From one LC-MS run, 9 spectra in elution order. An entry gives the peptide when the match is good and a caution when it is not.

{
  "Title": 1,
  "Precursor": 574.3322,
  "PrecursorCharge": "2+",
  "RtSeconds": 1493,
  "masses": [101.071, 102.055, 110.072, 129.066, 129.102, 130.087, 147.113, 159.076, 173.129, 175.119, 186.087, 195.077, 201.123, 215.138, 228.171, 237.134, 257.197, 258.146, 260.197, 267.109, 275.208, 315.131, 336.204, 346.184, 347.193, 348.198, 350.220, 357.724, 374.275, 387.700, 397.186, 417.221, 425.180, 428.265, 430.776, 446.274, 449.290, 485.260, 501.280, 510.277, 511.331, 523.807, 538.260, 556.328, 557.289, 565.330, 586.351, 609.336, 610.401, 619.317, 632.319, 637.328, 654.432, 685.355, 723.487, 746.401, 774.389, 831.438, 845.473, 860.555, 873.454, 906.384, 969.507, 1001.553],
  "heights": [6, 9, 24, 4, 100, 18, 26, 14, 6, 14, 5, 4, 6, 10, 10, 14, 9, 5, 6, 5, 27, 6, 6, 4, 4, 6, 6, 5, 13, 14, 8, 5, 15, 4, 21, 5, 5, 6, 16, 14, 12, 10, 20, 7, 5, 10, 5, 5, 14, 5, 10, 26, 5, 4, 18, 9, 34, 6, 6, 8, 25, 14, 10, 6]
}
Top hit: TGEHLVHVKK [confident, 99%]
Mods: none | Formula: C51H86N16O14 | Calculated monoisotopic mass: 1146.6509 Da | Precursor mass error: -1.0 ppm | Share of listed intensity explained: 73% | Backbone bonds with an ion: 9 of 9
Assignments: y1 at 147.113 | y2 at 275.208 | y3 at 374.275 | y4 at 511.331 | y5 at 610.401 | y6 at 723.487 | y7 at 860.555 | y7^2 at 430.776 | y9^2 at 523.807 | b2 at 159.076 | b4 at 425.180 | b5 at 538.260 | b6 at 637.328 | b7 at 774.389 | b7^2 at 387.700 | b8 at 873.454 | b9 at 1001.553 | b9^2 at 501.280 | y1-H2O at 129.102 | y1-NH3 at 130.087 | y2-H2O at 257.197 | b6-H2O at 619.317 | a4 at 397.186 | a6 at 609.336 | parent-H2O^2 at 565.330 | int(VK) at 228.171 | int(VH) at 237.134 | int(EH) at 267.109 | int(VHV) at 336.204 | int(HLV) at 350.220 | int(LVHV) at 449.290 | imm(E) at 102.055 | imm(H) at 110.072

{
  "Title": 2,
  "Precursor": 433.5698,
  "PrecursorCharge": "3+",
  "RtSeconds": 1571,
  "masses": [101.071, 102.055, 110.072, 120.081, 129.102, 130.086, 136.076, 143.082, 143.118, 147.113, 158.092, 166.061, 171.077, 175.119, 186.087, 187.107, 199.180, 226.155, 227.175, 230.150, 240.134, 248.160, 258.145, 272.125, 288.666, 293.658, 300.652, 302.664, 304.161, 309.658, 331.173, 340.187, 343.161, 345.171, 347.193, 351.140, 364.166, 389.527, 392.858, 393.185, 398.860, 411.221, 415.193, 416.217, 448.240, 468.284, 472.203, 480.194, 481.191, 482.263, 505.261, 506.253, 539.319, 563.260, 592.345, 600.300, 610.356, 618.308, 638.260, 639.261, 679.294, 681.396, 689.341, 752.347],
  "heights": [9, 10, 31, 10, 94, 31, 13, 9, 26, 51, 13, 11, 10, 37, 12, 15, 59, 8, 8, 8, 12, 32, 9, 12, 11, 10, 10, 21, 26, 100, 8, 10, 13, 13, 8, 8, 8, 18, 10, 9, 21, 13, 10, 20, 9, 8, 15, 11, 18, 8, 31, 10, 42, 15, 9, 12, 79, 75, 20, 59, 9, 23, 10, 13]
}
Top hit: KPLEAAAP[+15.9949]GTAEK [fairly confident, 90%]
Mods: oxidation on P8 | Formula: C56H95N15O20 | Calculated monoisotopic mass: 1297.6878 Da | Precursor mass error: -0.2 ppm | Share of listed intensity explained: 54% | Backbone bonds with an ion: 9 of 12
Assignments: y1 at 147.113 | y3 at 347.193 | y4 at 448.240 | y5 at 505.261 | y6 at 618.308 | y6^2 at 309.658 | y7 at 689.341 | y9^2 at 416.217 | b2 at 226.155 | b4 at 468.284 | b5 at 539.319 | b6 at 610.356 | b7 at 681.396 | y1-H2O at 129.102 | y1-NH3 at 130.086 | y2-H2O at 258.145 | y6-H2O at 600.300 | y6-H2O^2 at 300.652 | b6-H2O at 592.345 | int(AA) at 143.082 | int(P[+15.9949]G) at 171.077 | int(EAA) at 272.125 | int(PLE) at 340.187 | int(EAAA) at 343.161 | int(PLEA) at 411.221 | int(P[+15.9949]GTAE) at 472.203 | int(PLEAA) at 482.263 | imm(E) at 102.055

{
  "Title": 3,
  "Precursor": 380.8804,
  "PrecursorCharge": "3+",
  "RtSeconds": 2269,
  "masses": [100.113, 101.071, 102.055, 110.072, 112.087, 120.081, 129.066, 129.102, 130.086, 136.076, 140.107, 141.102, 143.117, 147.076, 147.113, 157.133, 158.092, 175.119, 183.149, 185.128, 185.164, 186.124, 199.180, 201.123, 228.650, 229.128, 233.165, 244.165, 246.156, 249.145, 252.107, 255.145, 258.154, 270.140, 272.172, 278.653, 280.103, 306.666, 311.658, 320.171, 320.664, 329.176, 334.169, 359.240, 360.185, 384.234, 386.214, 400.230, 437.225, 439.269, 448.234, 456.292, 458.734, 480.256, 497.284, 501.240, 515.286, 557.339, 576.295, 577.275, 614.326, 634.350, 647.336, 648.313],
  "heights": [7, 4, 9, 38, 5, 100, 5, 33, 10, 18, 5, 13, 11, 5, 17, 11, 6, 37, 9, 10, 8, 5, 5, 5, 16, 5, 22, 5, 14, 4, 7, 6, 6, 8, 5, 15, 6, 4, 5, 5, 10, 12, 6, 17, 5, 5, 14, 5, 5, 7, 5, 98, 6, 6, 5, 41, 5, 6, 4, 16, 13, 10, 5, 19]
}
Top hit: KH[+57.0215]NFTPLAR [tentative, 60%]; else K[+57.0215]HNFTPLAR [doubtful, 10%]; else [+57.0215]-KHNFTPLAR [doubtful, 5%]; else something unlisted [doubtful, 25%]
Assignments for the leading candidate: y1 at 175.119 | y2 at 246.156 | y3 at 359.240 | y4 at 456.292 | y4^2 at 228.650 | y5 at 557.339 | b3 at 437.225 | y1-NH3 at 158.092 | y2-NH3 at 229.128 | y4-NH3 at 439.269 | b5-H2O^2 at 334.169 | int(LA-CO) at 157.133 | int(LA) at 185.128 | imm(H) at 110.072 | imm(R-NH3) at 112.087 | imm(F) at 120.081

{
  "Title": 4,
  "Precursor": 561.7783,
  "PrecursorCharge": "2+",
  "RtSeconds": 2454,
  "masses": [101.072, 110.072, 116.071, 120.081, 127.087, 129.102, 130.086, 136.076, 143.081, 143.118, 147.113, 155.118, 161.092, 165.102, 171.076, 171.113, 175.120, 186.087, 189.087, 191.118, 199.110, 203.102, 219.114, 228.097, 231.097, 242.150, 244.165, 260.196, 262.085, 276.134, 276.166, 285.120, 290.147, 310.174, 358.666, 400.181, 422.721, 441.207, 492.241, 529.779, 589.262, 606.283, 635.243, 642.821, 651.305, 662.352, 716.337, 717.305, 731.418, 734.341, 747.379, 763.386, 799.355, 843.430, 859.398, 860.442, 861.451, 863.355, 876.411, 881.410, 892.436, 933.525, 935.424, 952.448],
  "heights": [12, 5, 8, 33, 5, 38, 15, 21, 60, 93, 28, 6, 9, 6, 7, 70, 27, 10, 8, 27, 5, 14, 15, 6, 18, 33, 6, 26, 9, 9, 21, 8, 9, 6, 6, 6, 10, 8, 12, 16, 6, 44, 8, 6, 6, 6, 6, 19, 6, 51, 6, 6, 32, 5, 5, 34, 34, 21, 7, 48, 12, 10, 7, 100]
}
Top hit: AVAFQNSQ[+0.9840]TR [fairly confident, 95%]
Mods: deamidation on Q8 | Formula: C47H75N15O17 | Calculated monoisotopic mass: 1121.5465 Da | Precursor mass error: -4.0 ppm | Share of listed intensity explained: 54% | Backbone bonds with an ion: 7 of 9
Assignments: y1 at 175.120 | y2 at 276.166 | y4 at 492.241 | y5 at 606.283 | y6 at 734.341 | y7 at 881.410 | y7^2 at 441.207 | y8 at 952.448 | b2 at 171.113 | b3 at 242.150 | y5-NH3 at 589.262 | y6-H2O at 716.337 | y6-H2O^2 at 358.666 | y8-NH3 at 935.424 | a2 at 143.118 | int(AF-CO) at 191.118 | int(Q[+0.9840]T-CO) at 203.102 | int(AF) at 219.114 | int(Q[+0.9840]T) at 231.097 | int(FQ) at 276.134 | imm(Q) at 101.072 | imm(F) at 120.081

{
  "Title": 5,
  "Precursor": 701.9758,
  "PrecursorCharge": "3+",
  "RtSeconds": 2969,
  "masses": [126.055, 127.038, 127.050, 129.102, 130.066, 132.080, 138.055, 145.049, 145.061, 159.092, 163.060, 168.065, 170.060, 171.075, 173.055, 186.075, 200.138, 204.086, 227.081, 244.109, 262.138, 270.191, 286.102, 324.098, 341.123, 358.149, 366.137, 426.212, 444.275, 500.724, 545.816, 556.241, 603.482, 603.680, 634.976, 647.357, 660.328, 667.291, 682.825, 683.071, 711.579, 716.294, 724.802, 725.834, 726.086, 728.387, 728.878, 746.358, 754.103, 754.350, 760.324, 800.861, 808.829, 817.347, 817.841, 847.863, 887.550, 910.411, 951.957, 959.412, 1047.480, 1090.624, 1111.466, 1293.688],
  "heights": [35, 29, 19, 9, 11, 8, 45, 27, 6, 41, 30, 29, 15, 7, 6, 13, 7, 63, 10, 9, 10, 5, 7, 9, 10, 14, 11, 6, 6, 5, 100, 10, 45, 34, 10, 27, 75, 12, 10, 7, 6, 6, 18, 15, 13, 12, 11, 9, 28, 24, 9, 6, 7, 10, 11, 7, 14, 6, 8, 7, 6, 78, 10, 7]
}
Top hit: WGNINAN[+0.9840]GNDHYNNKEDK [fairly confident, 85%]; else something unlisted [doubtful, 15%]
Mods: deamidation on N7 | Formula: C88H126N28O33 | Calculated monoisotopic mass: 2102.9042 Da | Precursor mass error: +0.6 ppm | Share of listed intensity explained: 15% | Backbone bonds with an ion: 10 of 17
Assignments: y2 at 262.138 | y7 at 910.411 | y8 at 1047.480 | y11^2 at 667.291 | y12^2 at 724.802 | y13^2 at 760.324 | y14^2 at 817.347 | y17^2 at 959.412 | b2 at 244.109 | b3 at 358.149 | y1-H2O at 129.102 | y12-NH3^2 at 716.294 | y14-NH3^2 at 808.829 | b3-NH3 at 341.123 | imm(W) at 159.092

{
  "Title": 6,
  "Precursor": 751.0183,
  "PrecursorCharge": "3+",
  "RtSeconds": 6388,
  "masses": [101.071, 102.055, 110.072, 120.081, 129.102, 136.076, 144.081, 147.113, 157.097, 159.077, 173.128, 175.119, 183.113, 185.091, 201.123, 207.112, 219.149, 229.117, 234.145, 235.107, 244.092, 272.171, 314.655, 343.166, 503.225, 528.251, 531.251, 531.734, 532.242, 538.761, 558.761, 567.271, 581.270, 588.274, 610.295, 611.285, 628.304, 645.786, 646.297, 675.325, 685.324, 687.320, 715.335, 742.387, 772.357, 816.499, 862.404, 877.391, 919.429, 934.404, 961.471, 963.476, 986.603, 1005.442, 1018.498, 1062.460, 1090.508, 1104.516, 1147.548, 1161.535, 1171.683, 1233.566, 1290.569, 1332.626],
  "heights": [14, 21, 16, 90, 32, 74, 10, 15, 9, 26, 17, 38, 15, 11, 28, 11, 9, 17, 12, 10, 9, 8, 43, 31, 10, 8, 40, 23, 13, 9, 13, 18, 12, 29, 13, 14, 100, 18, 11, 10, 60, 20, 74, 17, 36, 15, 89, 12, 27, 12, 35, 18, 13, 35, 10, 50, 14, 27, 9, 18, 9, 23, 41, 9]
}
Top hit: YGGLHFSD[+57.0215]QVEVFSPPGSDR [leaning, 70%]; else something unlisted [doubtful, 30%]
Assignments: y1 at 175.119 | y5 at 531.251 | y6 at 628.304 | y6^2 at 314.655 | y7 at 715.335 | y8 at 862.404 | y9 at 961.471 | y10 at 1090.508 | b5 at 528.251 | b6 at 675.325 | b8 at 934.404 | b9 at 1062.460 | b9^2 at 531.734 | b10 at 1161.535 | b10^2 at 581.270 | b11 at 1290.569 | b11^2 at 645.786 | y6-H2O at 610.295 | int(SP-CO) at 157.097 | int(SP) at 185.091 | int(VE-CO) at 201.123 | int(FS-CO) at 207.112 | int(VE) at 229.117 | int(FS) at 235.107 | imm(Q) at 101.071 | imm(E) at 102.055 | imm(H) at 110.072 | imm(F) at 120.081 | imm(Y) at 136.076

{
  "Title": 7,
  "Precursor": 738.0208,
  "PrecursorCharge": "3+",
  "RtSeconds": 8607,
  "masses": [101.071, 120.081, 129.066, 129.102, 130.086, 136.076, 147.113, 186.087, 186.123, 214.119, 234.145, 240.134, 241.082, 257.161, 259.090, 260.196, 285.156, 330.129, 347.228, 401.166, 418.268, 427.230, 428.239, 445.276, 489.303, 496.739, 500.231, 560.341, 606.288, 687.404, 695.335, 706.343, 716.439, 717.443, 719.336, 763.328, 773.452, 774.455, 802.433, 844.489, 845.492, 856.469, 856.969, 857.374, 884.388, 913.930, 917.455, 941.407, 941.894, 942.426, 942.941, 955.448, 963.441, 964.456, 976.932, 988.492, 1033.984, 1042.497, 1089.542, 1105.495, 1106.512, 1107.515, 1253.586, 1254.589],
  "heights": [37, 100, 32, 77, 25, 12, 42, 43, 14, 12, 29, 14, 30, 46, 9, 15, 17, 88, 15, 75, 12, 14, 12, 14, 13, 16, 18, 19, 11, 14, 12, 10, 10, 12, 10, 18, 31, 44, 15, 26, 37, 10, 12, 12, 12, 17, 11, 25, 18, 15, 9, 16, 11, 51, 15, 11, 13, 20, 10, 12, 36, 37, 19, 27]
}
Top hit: GAGVTLNVLEMTADDLENALK with a calcium ion in place of two protons (+37.947 Da); the site is not settled [fairly confident, 90%]
Assignments: y1 at 147.113 | y2 at 260.196 | y4 at 445.276 | y6 at 687.404 | y7 at 802.433 | y8 at 917.455 | y9 at 988.492 | y10 at 1089.542 | y16^2 at 913.930 | y17^2 at 964.456 | y19^2 at 1042.497 | y19^3 at 695.335 | b2 at 129.066 | b3 at 186.087 | b4 at 285.156 | y1-H2O at 129.102 | y1-NH3 at 130.086 | y17-H2O^2 at 955.448 | y19-NH3^2 at 1033.984 | b11-H2O at 1105.495 | a2 at 101.071 | a4 at 257.161

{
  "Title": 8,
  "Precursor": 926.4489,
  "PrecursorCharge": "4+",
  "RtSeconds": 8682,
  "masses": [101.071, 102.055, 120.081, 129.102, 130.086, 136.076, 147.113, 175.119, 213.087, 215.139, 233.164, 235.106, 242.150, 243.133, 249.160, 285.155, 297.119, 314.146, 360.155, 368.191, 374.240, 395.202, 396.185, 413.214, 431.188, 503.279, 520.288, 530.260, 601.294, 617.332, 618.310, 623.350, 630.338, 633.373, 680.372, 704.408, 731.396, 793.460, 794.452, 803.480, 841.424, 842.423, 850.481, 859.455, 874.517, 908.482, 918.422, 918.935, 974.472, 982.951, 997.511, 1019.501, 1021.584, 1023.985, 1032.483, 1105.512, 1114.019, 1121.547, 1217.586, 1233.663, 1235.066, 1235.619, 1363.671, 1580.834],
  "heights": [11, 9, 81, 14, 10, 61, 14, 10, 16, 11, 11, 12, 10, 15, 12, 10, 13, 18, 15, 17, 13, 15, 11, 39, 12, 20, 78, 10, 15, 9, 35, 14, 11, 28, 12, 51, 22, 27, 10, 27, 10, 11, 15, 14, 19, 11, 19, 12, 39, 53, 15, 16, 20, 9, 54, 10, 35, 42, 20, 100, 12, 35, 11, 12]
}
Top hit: IHHELNQFC[+47.9847]SVHTLQEVYIELFDQIDENLK [leaning, 80%]; else something unlisted [doubtful, 20%]
Assignments: y1 at 147.113 | y3 at 374.240 | y4 at 503.279 | y5 at 618.310 | y6 at 731.396 | y7 at 859.455 | y8 at 974.472 | y9 at 1121.547 | y11 at 1363.671 | b5 at 630.338 | b8 at 1019.501 | b15^2 at 918.422 | b16^2 at 982.951 | b17^2 at 1032.483 | b18^2 at 1114.019 | b20^2 at 1235.066 | y1-H2O at 129.102 | y1-NH3 at 130.086 | y5-NH3 at 601.294 | y7-NH3 at 842.423 | y10-NH3 at 1217.586 | b17-NH3^2 at 1023.985 | b18-NH3^2 at 1105.512 | int(TL) at 215.139 | int(LQ) at 242.150 | int(EL) at 243.133 | imm(Q) at 101.071 | imm(E) at 102.055 | imm(F) at 120.081 | imm(Y) at 136.076

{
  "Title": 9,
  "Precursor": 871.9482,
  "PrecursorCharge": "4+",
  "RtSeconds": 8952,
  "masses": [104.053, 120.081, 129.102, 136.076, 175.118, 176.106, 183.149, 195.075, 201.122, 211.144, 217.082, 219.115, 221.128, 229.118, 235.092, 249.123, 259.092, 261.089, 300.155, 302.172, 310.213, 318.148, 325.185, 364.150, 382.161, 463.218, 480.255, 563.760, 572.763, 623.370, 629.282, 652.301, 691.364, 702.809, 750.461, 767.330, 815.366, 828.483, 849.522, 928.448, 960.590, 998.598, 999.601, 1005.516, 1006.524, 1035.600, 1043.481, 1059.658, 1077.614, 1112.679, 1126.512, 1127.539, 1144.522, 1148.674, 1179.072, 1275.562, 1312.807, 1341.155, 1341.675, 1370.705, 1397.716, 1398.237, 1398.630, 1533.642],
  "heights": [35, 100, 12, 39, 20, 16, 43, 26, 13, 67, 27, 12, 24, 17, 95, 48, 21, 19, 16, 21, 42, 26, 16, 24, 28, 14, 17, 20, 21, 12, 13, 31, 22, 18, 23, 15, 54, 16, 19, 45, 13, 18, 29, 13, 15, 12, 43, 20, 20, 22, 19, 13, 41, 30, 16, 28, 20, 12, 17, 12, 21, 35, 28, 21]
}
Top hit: HTIQGDYIDTMEEIADLVGVRPNILPLVFTD [fairly confident, 90%]
Mods: none | Formula: C156H246N38O50S | Calculated monoisotopic mass: 3483.7596 Da | Precursor mass error: +1.2 ppm | Share of listed intensity explained: 70% | Backbone bonds with an ion: 14 of 30
Assignments: y2 at 235.092 | y3 at 382.161 | y6 at 691.364 | b4 at 480.255 | b6 at 652.301 | b7 at 815.366 | b8 at 928.448 | b9 at 1043.481 | b10 at 1144.522 | b10^2 at 572.763 | b11 at 1275.562 | b12^2 at 702.809 | b13 at 1533.642 | b13^2 at 767.330 | b21^2 at 1179.072 | b24^2 at 1341.155 | b25^2 at 1397.716 | y2-H2O at 217.082 | y3-H2O at 364.150 | y4-H2O at 463.218 | b6-NH3^2 at 318.148 | b10-H2O at 1126.512 | b10-H2O^2 at 563.760 | b11-H2O^2 at 629.282 | int(LP-CO) at 183.149 | int(ID-CO) at 201.122 | int(LP) at 211.144 | int(FT-CO) at 221.128 | int(ID) at 229.118 | int(FT) at 249.123 | int(EE) at 259.092 | int(ME) at 261.089 | int(IAD) at 300.155 | int(PLV) at 310.213 | int(PNI) at 325.185 | imm(M) at 104.053 | imm(F) at 120.081 | imm(Y) at 136.076

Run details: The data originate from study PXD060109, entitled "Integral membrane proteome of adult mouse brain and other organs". Taxon: Mus musculus. Proteins were cut into peptides with trypsin.